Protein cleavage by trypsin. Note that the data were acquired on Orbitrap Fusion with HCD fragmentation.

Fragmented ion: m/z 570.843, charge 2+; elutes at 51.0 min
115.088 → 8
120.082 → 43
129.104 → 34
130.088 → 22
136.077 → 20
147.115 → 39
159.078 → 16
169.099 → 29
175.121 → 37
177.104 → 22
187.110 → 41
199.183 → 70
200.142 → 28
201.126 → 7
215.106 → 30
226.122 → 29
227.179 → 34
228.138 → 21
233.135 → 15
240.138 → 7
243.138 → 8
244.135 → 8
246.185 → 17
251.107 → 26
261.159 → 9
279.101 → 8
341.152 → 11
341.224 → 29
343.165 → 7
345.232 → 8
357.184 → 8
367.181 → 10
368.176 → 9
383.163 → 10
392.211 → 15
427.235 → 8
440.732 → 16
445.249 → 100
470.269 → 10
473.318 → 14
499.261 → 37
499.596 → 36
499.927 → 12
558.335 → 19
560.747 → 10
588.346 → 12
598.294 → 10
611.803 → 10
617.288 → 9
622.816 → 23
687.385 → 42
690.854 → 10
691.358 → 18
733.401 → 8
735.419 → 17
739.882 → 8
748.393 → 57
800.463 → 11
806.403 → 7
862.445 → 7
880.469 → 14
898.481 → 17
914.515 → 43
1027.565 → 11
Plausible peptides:
  ILNIEIPSNK: very high
PTMs: none
Chemical formula: C51H89N13O16
Matched intensity: 36%
Cleavages seen: 7 of 9
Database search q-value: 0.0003
Precursor neutral mass: 1139.671 Da
Order taken from the database: P7-S8
Peak assignments:
* 445.249 = y(4)
* 199.183 = a(2)
* 914.515 = y(8)
* 687.385 = y(6)
* 147.115 = y(1)
* 227.179 = b(2)
* 129.104 = y(1)-H2O
* 341.224 = b(3)
* 130.088 = y(1)-NH3
* 558.335 = y(5)
* 800.463 = y(7)
* 470.269 = internal LNIE
* 261.159 = y(2)
* 357.184 = internal NIE
* 244.135 = y(2)-NH3
* 427.235 = y(4)-H2O